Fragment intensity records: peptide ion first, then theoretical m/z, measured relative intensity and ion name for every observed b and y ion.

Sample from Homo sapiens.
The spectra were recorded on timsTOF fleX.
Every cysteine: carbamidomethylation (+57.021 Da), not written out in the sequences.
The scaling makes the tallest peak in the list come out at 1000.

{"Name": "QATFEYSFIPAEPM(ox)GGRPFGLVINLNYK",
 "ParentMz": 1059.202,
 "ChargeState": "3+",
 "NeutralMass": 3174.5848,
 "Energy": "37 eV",
 "data": [[448.2191, 626, "b4"], [577.2617, 253, "b5"], [740.3250, 571, "b6"], [764.4301, 231, "y6"], [896.4824, 1000, "y16++"], [974.4254, 374, "b8"], [1045.0486, 802, "y19++"], [1087.5095, 439, "b9"], [1364.6938, 406, "y24++"], [1488.7518, 99, "y26++"]]}

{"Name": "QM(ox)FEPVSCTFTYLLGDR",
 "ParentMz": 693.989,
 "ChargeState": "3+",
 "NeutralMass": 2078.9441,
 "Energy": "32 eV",
 "data": [[347.1674, 479, "y3"], [460.2514, 857, "y4"], [552.2123, 1000, "b4"], [573.3355, 449, "y5"], [623.3002, 877, "y10++"], [649.2650, 204, "b5"], [736.3988, 235, "y6"], [748.3334, 194, "b6"], [764.8768, 388, "y13++"], [835.3655, 592, "b7"], [837.4465, 643, "y7"], [984.5149, 224, "y8"], [995.3961, 377, "b8"], [1085.5626, 133, "y9"], [1332.6252, 102, "y11"]]}

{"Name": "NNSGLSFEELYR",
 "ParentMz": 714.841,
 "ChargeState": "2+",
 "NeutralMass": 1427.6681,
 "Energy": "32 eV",
 "data": [[316.1252, 723, "b3"], [451.2664, 614, "y3"], [486.2307, 229, "b5"], [580.3090, 663, "y4"], [709.3515, 614, "y5"], [856.4199, 1000, "y6"], [943.4520, 795, "y7"], [1056.5360, 518, "y8"], [1113.5575, 711, "y9"], [1200.5895, 614, "y10"], [1254.5637, 626, "b11"]]}

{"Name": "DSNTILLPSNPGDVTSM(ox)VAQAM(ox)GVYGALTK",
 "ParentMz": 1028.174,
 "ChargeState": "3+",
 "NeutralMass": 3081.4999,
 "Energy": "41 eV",
 "data": [[418.1569, 757, "b4"], [531.2409, 872, "b5"], [644.3250, 1000, "b6"], [652.3665, 586, "y6"], [757.4091, 371, "b7"], [854.4618, 729, "b8"], [941.4938, 457, "b9"], [955.4918, 129, "y9"], [1014.4924, 614, "y20++"], [1154.5874, 129, "y11"], [1163.5563, 943, "y23++"], [1220.0984, 671, "y24++"], [1225.6245, 371, "y12"], [1324.6930, 486, "y13"]]}

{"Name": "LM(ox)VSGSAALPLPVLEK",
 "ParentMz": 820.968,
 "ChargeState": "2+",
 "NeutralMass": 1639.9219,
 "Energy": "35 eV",
 "data": [[261.1267, 532, "b2"], [360.1952, 287, "b3"], [389.2395, 596, "y3"], [447.2272, 638, "b4"], [504.2487, 627, "b5"], [585.3607, 915, "y5"], [591.2807, 585, "b6"], [662.3178, 149, "b7"], [733.3549, 660, "b8"], [795.4975, 1000, "y7"], [846.4390, 458, "b9"], [908.5815, 713, "y8"], [979.6187, 489, "y9"], [1050.6558, 681, "y10"], [1137.6877, 234, "y11"], [1194.7092, 713, "y12"], [1281.7413, 532, "y13"], [1380.8097, 117, "y14"]]}

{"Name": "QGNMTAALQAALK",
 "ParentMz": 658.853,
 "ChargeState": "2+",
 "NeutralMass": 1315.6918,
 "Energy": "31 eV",
 "data": [[260.1969, 649, "y2"], [300.1302, 394, "b3"], [402.2711, 372, "y4"], [431.1707, 755, "b4"], [530.3297, 713, "y5"], [532.2184, 511, "b5"], [643.4138, 627, "y6"], [714.4509, 553, "y7"], [785.4880, 1000, "y8"], [787.3767, 415, "b8"], [886.5356, 521, "y9"], [1017.5761, 500, "y10"], [1131.6190, 564, "y11"], [1170.5936, 670, "b12"], [1188.6405, 202, "y12"]]}

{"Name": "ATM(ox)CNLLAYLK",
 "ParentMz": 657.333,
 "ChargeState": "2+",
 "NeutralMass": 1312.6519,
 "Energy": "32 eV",
 "data": [[423.2602, 542, "y3"], [480.1581, 376, "b4"], [494.2973, 1000, "y4"], [594.2010, 587, "b5"], [607.3813, 532, "y5"], [707.2851, 83, "b6"], [720.4655, 605, "y6"], [820.3692, 321, "b7"], [834.5084, 881, "y7"], [891.4063, 596, "b8"], [994.5390, 807, "y8"], [1141.5745, 92, "y9"], [1167.5537, 119, "b10"]]}

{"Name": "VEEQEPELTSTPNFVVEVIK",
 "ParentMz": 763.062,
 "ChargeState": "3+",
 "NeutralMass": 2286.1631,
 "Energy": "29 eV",
 "data": [[486.2195, 757, "b4"], [522.8080, 1000, "y9++"], [573.3319, 570, "y10++"], [615.2620, 346, "b5"], [667.3718, 645, "y12++"], [686.4447, 178, "y6"], [833.5131, 215, "y7"], [836.9614, 421, "y15++"], [841.3574, 290, "b7"], [954.4415, 486, "b8"], [1044.6088, 383, "y9"], [1142.5211, 570, "b10"], [1145.6565, 84, "y10"], [1232.6885, 280, "y11"]]}

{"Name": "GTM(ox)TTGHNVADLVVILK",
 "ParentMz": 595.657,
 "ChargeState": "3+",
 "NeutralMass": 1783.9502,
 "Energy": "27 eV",
 "data": [[260.1969, 478, "y2"], [373.2809, 685, "y3"], [408.6689, 829, "b8++"], [458.2031, 847, "b9++"], [472.3493, 487, "y4"], [493.7216, 648, "b10++"], [508.2072, 549, "b5"], [571.4178, 469, "y5"], [610.8717, 396, "y11++"], [639.3824, 874, "y12++"], [657.3113, 613, "b13++"], [684.5018, 297, "y6"], [689.9062, 1000, "y13++"], [740.4301, 847, "y14++"], [799.5287, 441, "y7"], [813.9478, 721, "y15++"], [870.5659, 478, "y8"], [969.6343, 108, "y9"], [1083.6772, 378, "y10"], [1313.6155, 297, "b13"]]}

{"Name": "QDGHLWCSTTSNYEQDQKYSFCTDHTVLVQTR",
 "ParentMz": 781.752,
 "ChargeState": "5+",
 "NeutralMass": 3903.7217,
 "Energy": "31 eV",
 "data": [[449.1872, 551, "b7++"], [616.3777, 1000, "y5"], [737.3365, 638, "b6"], [816.4938, 507, "y7"], [1085.4469, 290, "b9"]]}

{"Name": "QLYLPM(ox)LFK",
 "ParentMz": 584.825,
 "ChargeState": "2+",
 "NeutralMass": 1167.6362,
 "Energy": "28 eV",
 "data": [[405.2133, 1000, "b3"], [407.2653, 1000, "y3"], [651.3535, 864, "y5"], [764.4375, 803, "y6"], [927.5009, 803, "y7"], [1040.5850, 470, "y8"]]}